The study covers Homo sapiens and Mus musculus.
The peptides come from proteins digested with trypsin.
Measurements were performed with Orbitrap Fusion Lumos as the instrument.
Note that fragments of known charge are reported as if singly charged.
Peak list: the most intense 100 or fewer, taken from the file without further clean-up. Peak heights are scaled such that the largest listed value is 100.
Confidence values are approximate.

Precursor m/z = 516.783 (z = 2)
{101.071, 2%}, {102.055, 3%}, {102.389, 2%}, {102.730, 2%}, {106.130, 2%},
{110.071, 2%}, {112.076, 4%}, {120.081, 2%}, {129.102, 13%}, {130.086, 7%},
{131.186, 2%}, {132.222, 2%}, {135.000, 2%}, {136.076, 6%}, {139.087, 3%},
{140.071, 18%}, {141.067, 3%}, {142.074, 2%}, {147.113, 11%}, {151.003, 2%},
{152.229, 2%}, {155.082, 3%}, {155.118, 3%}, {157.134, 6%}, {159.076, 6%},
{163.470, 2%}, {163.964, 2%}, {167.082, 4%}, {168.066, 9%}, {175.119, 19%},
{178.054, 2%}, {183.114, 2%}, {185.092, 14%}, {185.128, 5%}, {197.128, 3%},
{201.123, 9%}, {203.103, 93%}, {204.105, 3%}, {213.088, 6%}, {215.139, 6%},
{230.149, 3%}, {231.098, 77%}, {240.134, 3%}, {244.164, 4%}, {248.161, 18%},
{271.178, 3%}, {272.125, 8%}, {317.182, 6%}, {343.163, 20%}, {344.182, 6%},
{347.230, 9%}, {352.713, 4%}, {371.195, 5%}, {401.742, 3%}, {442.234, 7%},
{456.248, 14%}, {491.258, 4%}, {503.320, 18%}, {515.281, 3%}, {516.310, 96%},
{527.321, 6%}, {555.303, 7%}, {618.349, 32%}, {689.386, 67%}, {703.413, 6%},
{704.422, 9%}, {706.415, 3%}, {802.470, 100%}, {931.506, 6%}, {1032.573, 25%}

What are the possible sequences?
TELADK[Formyl]VTK
Chance of being right: 0.90
Competing matches: none found

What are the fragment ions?
- 802.47: y7
- 203.10: a2
- 231.10: b2
- 689.39: y6
- 618.35: y5
- 343.16: internal-ADK[Formyl]
- 248.16: y2
- 503.32: y4
- 456.25: internal-LADK[Formyl]
- 129.10: y1-18
- 147.11: y1
- 201.12: internal-VT
- 347.23: y3
- 272.13: internal-DK[Formyl]
- 130.09: y1-17
- 442.23: internal-ADK[Formyl]V
- 213.09: b2-18
- 931.51: y8
- 344.18: b3
- 157.13: internal-LA-28
- 371.20: internal-DK[Formyl]V
- 185.13: internal-LA
- 230.15: y2-18
- 401.74: y7^2
- 204.11: a2+i
- 102.06: imm. E
- 183.11: internal-VT-18

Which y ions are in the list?
y1, y2, y3, y4, y5, y6, y7 and y8.

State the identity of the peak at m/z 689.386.
Ion y6 is the peak at m/z 689.386: the last 6 residues (ADKVTK), charge 1+.